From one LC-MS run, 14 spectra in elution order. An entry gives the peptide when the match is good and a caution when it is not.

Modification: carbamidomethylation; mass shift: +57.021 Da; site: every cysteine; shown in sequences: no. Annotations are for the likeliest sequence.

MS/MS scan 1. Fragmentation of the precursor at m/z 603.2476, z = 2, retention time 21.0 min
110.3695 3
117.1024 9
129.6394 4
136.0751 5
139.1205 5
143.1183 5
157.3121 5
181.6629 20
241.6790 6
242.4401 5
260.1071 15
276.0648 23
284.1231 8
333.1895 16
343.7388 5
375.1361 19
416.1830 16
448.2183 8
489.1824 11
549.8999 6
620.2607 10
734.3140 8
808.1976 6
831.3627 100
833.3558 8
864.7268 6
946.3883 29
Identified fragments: 333.1895: y3+; 448.2183: y4+; 620.2607: y6+; 734.3140: y7+; 831.3627: y8+; 416.1830: y8++; 946.3883: y9+; 260.1071: b2+; 375.1361: b3+; 276.0648: internal CD
Candidate sequences:
1) VCDPNGDDTGR | 0.99
Calculated mass: 1204.4779 Da
Precursor mass error: +2.3 ppm
Share of listed intensity explained: 67%
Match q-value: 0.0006
Protein: Exodeoxyribonuclease 7 small subunit (xseB, P9WF29)
Species: Mycobacterium tuberculosis
Observed mass: 1204.481 Da
Order not shown by the fragments: V1-C2, G6-D7, T9-R11

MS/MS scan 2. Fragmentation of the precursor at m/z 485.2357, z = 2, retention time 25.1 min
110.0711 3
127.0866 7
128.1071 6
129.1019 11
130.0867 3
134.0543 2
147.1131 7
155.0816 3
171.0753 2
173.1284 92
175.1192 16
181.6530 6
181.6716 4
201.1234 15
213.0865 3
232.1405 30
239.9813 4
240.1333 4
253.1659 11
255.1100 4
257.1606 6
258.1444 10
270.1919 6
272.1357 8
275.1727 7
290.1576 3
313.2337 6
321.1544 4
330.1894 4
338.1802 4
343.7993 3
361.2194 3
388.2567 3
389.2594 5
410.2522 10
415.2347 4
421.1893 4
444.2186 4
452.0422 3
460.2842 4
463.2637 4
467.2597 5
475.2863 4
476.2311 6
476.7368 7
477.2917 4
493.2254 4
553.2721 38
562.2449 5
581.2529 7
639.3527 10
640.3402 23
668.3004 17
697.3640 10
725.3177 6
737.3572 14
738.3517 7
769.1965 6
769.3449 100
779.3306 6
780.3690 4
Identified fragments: 175.1192: y1+; 338.1802: y2+; 553.2721: y4+; 668.3004: y5+; 769.3449: y6+; 201.1234: b2+; 321.1544: y2-NH3+; 173.1284: a2+; 476.2311: p-H2O++; 476.7368: p-H2O++ iso1
Candidate sequences:
1) TVTDSQYR | 0.99
Calculated mass: 968.4563 Da
Precursor mass error: +0.5 ppm
Share of listed intensity explained: 48%
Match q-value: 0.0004
Protein: Phosphoheptose isomerase (gmhA, A0A655A2W9)
Species: Mycobacterium tuberculosis
Observed mass: 968.457 Da
Order not shown by the fragments: T1-V2, S5-Q6

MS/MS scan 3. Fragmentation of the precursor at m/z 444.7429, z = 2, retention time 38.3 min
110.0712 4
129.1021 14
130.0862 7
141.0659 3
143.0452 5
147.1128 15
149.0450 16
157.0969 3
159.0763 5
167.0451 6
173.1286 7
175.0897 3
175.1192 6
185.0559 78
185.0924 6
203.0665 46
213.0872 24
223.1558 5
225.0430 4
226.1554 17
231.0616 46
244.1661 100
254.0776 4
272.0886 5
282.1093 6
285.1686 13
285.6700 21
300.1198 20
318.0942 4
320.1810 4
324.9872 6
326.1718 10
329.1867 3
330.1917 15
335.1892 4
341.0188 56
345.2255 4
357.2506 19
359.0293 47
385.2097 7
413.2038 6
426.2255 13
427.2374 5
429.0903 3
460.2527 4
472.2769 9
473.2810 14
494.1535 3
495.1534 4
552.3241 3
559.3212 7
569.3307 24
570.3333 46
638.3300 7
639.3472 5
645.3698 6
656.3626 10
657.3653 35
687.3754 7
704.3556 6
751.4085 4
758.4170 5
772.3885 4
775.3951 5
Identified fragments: 175.1192: y1+; 704.3556: y6+; 775.3951: y7+
Candidate sequences:
1) LAESAELR | 0.90
Calculated mass: 887.4712 Da
Precursor mass error: +0.0 ppm
Share of listed intensity explained: 2%
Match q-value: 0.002
Protein: HTH cro/C1-type domain-containing protein (Rv2515c, I6XEH5)
Species: Mycobacterium tuberculosis
Observed mass: 887.471 Da
Order not shown by the fragments: E3-L7
Probable second peptide in the scan: DDSPDLPK, 2+, precursor 443.71. Ions: 147.1128: y1+; 231.0616: b2+; 244.1661: y2+; 318.0942: b3+; 357.2506: y3+; 472.2769: y4+; 569.3307: y5+; 656.3626: y6+

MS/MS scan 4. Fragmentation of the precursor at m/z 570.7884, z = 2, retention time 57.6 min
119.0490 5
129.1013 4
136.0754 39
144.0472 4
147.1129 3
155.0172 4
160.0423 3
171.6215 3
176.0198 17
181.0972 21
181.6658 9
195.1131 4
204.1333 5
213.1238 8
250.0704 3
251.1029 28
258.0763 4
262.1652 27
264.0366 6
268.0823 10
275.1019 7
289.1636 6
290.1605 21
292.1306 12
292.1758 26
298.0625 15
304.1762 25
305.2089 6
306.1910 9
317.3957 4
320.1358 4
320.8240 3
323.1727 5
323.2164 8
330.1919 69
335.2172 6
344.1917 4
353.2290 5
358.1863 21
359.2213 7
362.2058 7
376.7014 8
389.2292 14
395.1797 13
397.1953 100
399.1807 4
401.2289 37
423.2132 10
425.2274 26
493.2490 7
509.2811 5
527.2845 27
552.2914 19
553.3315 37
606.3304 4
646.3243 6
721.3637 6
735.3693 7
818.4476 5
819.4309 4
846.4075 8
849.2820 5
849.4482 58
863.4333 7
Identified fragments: 147.1129: y1+; 204.1333: y2+; 527.2845: y5+; 376.7014: y7++; 849.4482: y8+; 425.2274: y8++; 292.1306: b2+; 129.1013: y1-H2O+; 735.3693: y7-NH3+; 275.1019: b2-NH3+; 323.1727: internal QPP; 646.3243: internal PPQPPE; 136.0754: immonium Y
Candidate sequences:
1) YQPPQPPEGK | 0.98
Calculated mass: 1139.5611 Da
Precursor mass error: +1.0 ppm
Share of listed intensity explained: 23%
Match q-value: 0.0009
Protein: Methionine--tRNA ligase (metG, P9WFU5)
Species: Mycobacterium tuberculosis
Observed mass: 1139.562 Da
Order not shown by the fragments: Y1-Q2, P4-Q5, P6-E8

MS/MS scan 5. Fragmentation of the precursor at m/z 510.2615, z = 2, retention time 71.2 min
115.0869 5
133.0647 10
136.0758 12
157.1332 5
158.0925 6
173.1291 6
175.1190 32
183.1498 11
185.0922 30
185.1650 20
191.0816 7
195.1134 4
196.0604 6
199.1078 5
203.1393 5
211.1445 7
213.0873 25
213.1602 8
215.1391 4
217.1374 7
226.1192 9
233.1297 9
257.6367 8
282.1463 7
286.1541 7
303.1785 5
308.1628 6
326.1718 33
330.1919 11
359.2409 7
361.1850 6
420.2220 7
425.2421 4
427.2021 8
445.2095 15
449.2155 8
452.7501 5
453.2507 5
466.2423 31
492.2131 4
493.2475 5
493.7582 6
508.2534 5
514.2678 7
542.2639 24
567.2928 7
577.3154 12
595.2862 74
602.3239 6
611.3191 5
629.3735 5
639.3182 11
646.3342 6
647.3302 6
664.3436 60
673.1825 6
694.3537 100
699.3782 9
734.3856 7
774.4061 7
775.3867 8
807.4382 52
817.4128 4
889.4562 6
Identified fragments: 175.1190: y1+; 303.1785: y2+; 466.2423: y3+; 595.2862: y4+; 694.3537: y5+; 807.4382: y6+; 452.7501: y7++; 213.0873: b2+; 326.1718: b3+; 425.2421: b4+; 158.0925: y1-NH3+; 286.1541: y2-NH3+; 449.2155: y3-NH3+; 308.1628: b3-H2O+; 185.0922: a2+; 183.1498: internal PL-CO; 185.1650: internal LV-CO; 211.1445: internal PL; 213.1602: internal LV; 602.3239: internal PLVEY; 136.0758: immonium Y; 453.2507: y7++ iso1
Candidate sequences:
1) DPLVEYQR | 0.99
Calculated mass: 1018.5084 Da
Precursor mass error: +0.1 ppm
Share of listed intensity explained: 57%
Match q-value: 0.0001
Protein: Protein translocase subunit SecA 1 (secA1, P9WGP5)
Species: Mycobacterium tuberculosis
Observed mass: 1018.508 Da
Order not shown by the fragments: none
Probable second peptide in the scan: YPPSPPPQPTQYR, 3+, precursor 509.92. Ions: 445.2095: b4+; 542.2639: b5+; 567.2928: y4+; 639.3182: b6+; 664.3436: y5+; 889.4562: y7+

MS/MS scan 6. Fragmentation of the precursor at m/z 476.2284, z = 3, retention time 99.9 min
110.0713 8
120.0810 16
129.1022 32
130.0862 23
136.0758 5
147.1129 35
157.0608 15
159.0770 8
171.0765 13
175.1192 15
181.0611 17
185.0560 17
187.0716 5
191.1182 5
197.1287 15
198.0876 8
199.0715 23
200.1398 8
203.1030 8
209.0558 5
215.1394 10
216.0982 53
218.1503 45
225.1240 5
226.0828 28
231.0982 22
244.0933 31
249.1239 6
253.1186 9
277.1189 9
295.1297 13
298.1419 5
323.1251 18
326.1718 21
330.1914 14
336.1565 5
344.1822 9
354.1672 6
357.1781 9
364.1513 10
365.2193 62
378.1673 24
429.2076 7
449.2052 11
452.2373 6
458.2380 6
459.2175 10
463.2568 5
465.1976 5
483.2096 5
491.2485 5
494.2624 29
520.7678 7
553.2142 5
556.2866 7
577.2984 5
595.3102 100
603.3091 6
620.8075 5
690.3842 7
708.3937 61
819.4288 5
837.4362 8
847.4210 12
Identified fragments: 175.1192: y1+; 452.2373: y7++; 520.7678: y8++; 556.2866: y9++; 620.8075: y10++; 187.0716: b2+; 159.0770: a2+; 110.0713: immonium H
Candidate sequences:
1) DAEAHAEEDRKR | 0.90
Calculated mass: 1425.6597 Da
Precursor mass error: +2.6 ppm
Share of listed intensity explained: 6%
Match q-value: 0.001
Protein: Chaperone protein DnaK (dnaK, P9WMJ9)
Species: Mycobacterium tuberculosis
Observed mass: 1425.663 Da
Order not shown by the fragments: D1-A2, A6-K11

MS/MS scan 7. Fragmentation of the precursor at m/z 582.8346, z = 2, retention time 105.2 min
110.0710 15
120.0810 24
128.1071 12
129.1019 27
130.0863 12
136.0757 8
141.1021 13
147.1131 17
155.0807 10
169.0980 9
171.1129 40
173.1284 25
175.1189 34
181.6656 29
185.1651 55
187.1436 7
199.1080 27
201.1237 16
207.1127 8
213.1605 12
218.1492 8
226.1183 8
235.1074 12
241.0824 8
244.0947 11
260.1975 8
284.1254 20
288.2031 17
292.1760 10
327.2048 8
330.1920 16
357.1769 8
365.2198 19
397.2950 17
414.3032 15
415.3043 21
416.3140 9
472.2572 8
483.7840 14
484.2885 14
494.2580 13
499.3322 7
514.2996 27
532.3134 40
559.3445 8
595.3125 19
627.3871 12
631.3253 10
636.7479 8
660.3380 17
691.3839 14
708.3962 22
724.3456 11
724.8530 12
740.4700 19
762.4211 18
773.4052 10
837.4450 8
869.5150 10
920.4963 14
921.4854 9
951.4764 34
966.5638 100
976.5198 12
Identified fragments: 175.1189: y1+; 288.2031: y2+; 514.2996: y4+; 627.3871: y5+; 740.4700: y6+; 869.5150: y7+; 966.5638: y8+; 483.7840: y8++; 532.3134: y9++; 199.1080: b2+; 171.1129: a2+; 484.2885: y8++ iso1
Candidate sequences:
1) TPPELLPELR | 0.99
Calculated mass: 1163.6550 Da
Precursor mass error: -0.3 ppm
Share of listed intensity explained: 32%
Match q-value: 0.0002
Protein: Carboxylesterase NlhH (nlhH, P9WK87)
Species: Mycobacterium tuberculosis
Observed mass: 1163.655 Da
Order not shown by the fragments: P7-E8

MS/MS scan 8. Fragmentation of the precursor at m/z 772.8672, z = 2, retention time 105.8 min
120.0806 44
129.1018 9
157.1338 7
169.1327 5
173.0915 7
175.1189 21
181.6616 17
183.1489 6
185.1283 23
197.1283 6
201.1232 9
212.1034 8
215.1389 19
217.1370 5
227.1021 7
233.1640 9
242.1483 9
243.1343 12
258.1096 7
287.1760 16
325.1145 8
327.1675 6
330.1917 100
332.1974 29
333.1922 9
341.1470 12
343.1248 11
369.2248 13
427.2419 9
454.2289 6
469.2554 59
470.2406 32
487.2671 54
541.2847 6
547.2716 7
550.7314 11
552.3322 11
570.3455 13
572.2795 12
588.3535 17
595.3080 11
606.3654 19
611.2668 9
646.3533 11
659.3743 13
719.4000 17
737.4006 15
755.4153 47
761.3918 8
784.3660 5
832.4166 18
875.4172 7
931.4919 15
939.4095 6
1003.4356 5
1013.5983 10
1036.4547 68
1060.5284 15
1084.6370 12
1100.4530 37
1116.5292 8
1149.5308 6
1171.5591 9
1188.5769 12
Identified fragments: 175.1189: y1+; 611.2668: y5+; 1100.4530: y9+; 550.7314: y9++; 185.1283: b2+; 332.1974: b3+; 1036.4547: y9-CH4SO+; 1149.5308: y10-CH4SO+; 157.1338: a2+; 120.0806: immonium F
Candidate sequences:
1) IAFLPNYDM(+15.99)SMAR | 0.55
2) IAFLPNYDMSM(+15.99)AR | 0.35
These differ only in where the modification sits.
Protein: Glycogen phosphorylase (glgP, P9WMW1)
Species: Mycobacterium tuberculosis
Observed mass: 1543.720 Da

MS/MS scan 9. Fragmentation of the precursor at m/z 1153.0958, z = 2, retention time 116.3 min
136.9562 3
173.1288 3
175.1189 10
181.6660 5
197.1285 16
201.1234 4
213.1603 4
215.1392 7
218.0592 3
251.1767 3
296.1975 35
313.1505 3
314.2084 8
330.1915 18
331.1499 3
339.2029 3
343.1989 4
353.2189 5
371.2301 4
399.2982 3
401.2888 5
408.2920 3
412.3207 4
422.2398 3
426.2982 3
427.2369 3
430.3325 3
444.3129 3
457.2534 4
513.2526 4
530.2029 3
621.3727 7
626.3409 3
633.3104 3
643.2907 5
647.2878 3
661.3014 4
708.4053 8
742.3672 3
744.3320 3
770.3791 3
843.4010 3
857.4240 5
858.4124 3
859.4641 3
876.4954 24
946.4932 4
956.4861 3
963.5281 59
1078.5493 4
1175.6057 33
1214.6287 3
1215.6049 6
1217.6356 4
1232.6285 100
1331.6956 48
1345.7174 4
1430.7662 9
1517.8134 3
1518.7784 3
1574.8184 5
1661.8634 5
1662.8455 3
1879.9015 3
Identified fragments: 175.1189: y1+; 401.2888: y3+; 621.3727: y5+; 708.4053: y6+; 876.4954: y8+; 963.5281: y9+; 1078.5493: y10+; 1175.6057: y11+; 1232.6285: y12+; 1331.6956: y13+; 1430.7662: y14+; 1574.8184: y16+; 1661.8634: y17+; 215.1392: b2+; 314.2084: b3+; 859.4641: y8-NH3+; 946.4932: y9-NH3+; 1214.6287: y12-H2O+; 1215.6049: y12-NH3+; 197.1285: b2-H2O+; 296.1975: b3-H2O+; 857.4240: b9-H2O+; 956.4861: b10-H2O+; 173.1288: internal TV-CO; 201.1234: internal TV; 213.1603: internal VL; 218.0592: internal GC; 313.1505: internal PASG; 343.1989: internal GSVV; 353.2189: internal VVGP; 371.2301: internal TVLG
Candidate sequences:
1) ITVLGCSGSVVGPDSPASGYLLR | 0.98
Calculated mass: 2304.1784 Da
Precursor mass error: -0.6 ppm
Share of listed intensity explained: 78%
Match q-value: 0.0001
Protein: Uncharacterized protein Rv1339 (Rv1339, P9WGC1)
Species: Mycobacterium tuberculosis
Observed mass: 2304.177 Da
Order not shown by the fragments: I1-T2, L4-C6, G8-S9, P16-A17, G19-Y20

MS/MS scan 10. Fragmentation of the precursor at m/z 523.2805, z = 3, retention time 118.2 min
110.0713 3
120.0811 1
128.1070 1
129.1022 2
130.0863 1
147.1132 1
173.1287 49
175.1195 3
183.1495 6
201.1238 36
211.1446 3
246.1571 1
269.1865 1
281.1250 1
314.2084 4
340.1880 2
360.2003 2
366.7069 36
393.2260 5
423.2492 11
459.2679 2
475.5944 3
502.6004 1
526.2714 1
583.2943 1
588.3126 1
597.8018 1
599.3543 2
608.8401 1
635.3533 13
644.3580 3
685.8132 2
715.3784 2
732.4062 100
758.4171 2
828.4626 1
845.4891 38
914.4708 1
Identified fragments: 147.1132: y1+; 608.8401: y10++; 644.3580: y11++; 475.5944: y12+++; 281.1250: b2+; 597.8018: b10++; 129.1022: y1-H2O+; 130.0863: y1-NH3+; 635.3533: y11-H2O++; 110.0713: immonium H; 120.0811: immonium F
Candidate sequences:
1) (+42.01)-THAIRPVDFDNLK | 0.90
Calculated mass: 1566.8154 Da
Precursor mass error: +2.7 ppm
Share of listed intensity explained: 9%
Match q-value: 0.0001
Protein: Possible enoyl-CoA hydratase EchA4 (Enoyl hydrase) (Unsaturated acyl-CoA hydratase) (Crotonase) (echA4, I6Y8F2)
Species: Mycobacterium tuberculosis
Observed mass: 1566.820 Da
Order not shown by the fragments: I4-D10, N11-L12
Probable second peptide in the scan: TVLPLEFAR, 2+, precursor 523.31. Ions: 175.1195: y1+; 201.1238: b2+; 246.1571: y2+; 314.2084: b3+; 393.2260: y3+; 732.4062: y6+; 845.4891: y7+

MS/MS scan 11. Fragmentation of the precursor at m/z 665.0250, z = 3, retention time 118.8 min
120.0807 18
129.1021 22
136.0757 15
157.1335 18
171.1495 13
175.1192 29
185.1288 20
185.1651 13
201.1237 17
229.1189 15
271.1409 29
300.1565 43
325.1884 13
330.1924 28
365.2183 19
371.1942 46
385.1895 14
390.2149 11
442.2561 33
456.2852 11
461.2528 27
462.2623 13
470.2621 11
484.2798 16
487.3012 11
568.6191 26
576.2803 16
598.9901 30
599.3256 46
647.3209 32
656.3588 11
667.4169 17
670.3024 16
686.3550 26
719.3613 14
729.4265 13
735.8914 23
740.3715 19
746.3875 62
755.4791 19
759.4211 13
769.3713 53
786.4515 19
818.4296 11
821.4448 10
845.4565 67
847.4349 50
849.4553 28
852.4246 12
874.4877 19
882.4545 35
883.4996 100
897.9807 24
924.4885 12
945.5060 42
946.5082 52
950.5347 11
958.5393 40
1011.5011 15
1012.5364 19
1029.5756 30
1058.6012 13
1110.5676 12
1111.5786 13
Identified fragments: 175.1192: y1+; 729.4265: y7+; 365.2183: y7++; 786.4515: y8+; 883.4996: y9+; 442.2561: y9++; 1012.5364: y10+; 670.3024: b6+; 769.3713: b7+; 385.1895: b7++; 882.4545: b8+; 1110.5676: b10+; 325.1884: internal GPGL; 1111.5786: b10+ iso1
Candidate sequences:
1) HQGM(+15.99)SIVLVEPGPGLTVSR | 0.99
Calculated mass: 1992.0462 Da
Precursor mass error: +3.5 ppm
Share of listed intensity explained: 25%
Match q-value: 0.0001
Protein: Probable acyl-CoA dehydrogenase FadE3 (fadE3, P96397)
Species: Mycobacterium tuberculosis
Observed mass: 1992.053 Da
Order not shown by the fragments: H1-I6, P13-S18
Probable second peptide in the scan: ADIALVVADAGWK, 2+, precursor 664.87. Ions: 300.1565: b3+; 371.1942: b4+; 390.2149: y3+; 461.2528: y4+; 484.2798: b5+; 576.2803: y5+; 647.3209: y6+; 746.3875: y7+; 845.4565: y8+; 958.5393: y9+; 1029.5756: y10+

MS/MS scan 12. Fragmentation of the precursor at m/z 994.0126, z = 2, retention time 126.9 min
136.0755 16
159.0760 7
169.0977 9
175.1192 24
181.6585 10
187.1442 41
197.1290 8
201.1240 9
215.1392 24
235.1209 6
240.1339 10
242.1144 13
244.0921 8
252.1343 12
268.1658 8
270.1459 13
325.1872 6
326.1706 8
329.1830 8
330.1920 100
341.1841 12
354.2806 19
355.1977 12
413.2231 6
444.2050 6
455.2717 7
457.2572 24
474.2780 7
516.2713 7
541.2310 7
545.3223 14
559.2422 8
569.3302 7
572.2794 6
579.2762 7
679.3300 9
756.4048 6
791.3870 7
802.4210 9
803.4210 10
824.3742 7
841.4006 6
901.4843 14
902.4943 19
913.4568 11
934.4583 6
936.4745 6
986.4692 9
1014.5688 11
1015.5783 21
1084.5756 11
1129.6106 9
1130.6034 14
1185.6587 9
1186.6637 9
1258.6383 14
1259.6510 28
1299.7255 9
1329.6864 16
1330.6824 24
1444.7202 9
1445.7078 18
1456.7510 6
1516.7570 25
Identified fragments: 175.1192: y1+; 474.2780: y3+; 545.3223: y4+; 802.4210: y6+; 901.4843: y7+; 1014.5688: y8+; 1129.6106: y9+; 1258.6383: y10+; 1329.6864: y11+; 1444.7202: y12+; 215.1392: b2+; 457.2572: y3-NH3+; 197.1290: b2-H2O+; 355.1977: b4-H2O+; 187.1442: a2+; 329.1830: internal GTVA; 1330.6824: y11+ iso1
Candidate sequences:
1) LTGTVADAEDIVQEAWLR | 0.99
Calculated mass: 1986.0058 Da
Precursor mass error: +2.4 ppm
Share of listed intensity explained: 32%
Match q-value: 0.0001
Protein: ECF RNA polymerase sigma factor SigJ (sigJ, L0TCG5)
Species: Mycobacterium tuberculosis
Observed mass: 1986.011 Da
Order not shown by the fragments: L1-T2, G3-A6, Q13-E14, W16-L17

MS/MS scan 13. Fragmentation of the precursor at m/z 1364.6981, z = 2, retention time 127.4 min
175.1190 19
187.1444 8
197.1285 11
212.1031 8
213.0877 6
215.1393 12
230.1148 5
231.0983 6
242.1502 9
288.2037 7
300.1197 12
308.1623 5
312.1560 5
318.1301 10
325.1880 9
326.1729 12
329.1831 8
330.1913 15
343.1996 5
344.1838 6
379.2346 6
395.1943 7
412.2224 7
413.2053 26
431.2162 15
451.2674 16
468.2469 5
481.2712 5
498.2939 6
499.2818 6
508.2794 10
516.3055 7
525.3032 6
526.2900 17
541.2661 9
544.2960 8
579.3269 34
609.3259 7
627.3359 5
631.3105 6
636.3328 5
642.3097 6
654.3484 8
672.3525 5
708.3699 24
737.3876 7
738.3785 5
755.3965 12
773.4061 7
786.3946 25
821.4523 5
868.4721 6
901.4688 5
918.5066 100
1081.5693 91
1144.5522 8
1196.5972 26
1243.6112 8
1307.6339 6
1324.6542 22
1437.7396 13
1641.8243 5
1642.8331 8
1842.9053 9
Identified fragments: 175.1190: y1+; 288.2037: y2+; 451.2674: y3+; 579.3269: y4+; 708.3699: y5+; 821.4523: y6+; 918.5066: y7+; 1081.5693: y8+; 1196.5972: y9+; 1324.6542: y10+; 1437.7396: y11+; 1641.8243: y13+; 1842.9053: y16+; 215.1393: b2+; 344.1838: b3+; 431.2162: b4+; 544.2960: b5+; 672.3525: b6+; 773.4061: b7+; 1307.6339: y10-NH3+; 197.1285: b2-H2O+; 326.1729: b3-H2O+; 413.2053: b4-H2O+; 526.2900: b5-H2O+; 654.3484: b6-H2O+; 755.3965: b7-H2O+; 868.4721: b8-H2O+; 187.1444: a2+; 516.3055: a5+; 212.1031: internal QT-H2O; 213.0877: internal TE-H2O; 230.1148: internal QT; 231.0983: internal TE; 242.1502: internal LQ; 300.1197: internal TES-H2O; 318.1301: internal TES; 325.1880: internal LQT-H2O; 329.1831: internal SLQ; 343.1996: internal LQT; 468.2469: internal PIEQ; 631.3105: internal PIEQY; 1642.8331: y13+ iso1
Candidate sequences:
1) LTESLQTLGGSGFLQDYPIEQYIR | 0.99
Calculated mass: 2727.3756 Da
Precursor mass error: +2.2 ppm
Share of listed intensity explained: 79%
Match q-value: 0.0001
Protein: Broad-specificity linear acyl-CoA dehydrogenase FadE5 (fadE5, O53666)
Species: Mycobacterium tuberculosis
Observed mass: 2727.382 Da
Order not shown by the fragments: L1-T2, G9-S11, G12-F13

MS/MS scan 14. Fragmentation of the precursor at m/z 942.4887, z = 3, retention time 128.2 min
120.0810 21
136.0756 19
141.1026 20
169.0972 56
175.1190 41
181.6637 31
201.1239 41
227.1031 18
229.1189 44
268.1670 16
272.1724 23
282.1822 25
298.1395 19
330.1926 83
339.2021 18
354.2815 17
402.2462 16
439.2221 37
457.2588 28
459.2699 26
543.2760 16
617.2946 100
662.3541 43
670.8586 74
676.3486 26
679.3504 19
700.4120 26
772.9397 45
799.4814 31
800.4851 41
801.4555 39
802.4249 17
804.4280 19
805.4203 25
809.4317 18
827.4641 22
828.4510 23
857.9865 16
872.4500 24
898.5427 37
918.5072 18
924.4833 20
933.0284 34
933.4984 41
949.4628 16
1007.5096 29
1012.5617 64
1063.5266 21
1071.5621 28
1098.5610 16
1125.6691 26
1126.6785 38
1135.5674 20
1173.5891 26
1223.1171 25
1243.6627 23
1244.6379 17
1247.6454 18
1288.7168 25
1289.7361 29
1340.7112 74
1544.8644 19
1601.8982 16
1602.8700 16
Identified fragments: 175.1190: y1+; 827.4641: y7+; 1098.5610: y10+; 949.4628: y19++; 1063.5266: y21++; 1173.5891: y23++; 1223.1171: y24++; 282.1822: b3+; 700.4120: b7+; 809.4317: y7-H2O+; 676.3486: y13-H2O++; 136.0756: immonium Y
Candidate sequences:
1) LPAVVGYEVAGTVEAVGDGVDPNRVGER | 0.90
Calculated mass: 2824.4355 Da
Precursor mass error: +3.1 ppm
Share of listed intensity explained: 15%
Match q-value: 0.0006
Protein: Possible oxidoreductase FadB5 (fadB5, O07721)
Species: Mycobacterium tuberculosis
Observed mass: 2824.444 Da
Order not shown by the fragments: L1-A3, G6-Y7, E8-V9, A10-D18, G19-D21, P22-E27

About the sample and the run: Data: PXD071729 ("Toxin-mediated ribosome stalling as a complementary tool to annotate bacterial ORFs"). Taxonomy: Mycobacterium tuberculosis H37Rv. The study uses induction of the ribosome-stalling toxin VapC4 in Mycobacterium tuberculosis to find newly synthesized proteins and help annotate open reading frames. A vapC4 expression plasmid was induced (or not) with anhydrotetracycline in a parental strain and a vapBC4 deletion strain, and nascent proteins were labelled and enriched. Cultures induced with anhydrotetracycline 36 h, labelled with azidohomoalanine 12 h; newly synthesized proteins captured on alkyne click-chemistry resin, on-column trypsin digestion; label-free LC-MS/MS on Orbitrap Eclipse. Peptides were produced with trypsin as the protease. MS/MS acquired on Orbitrap Eclipse.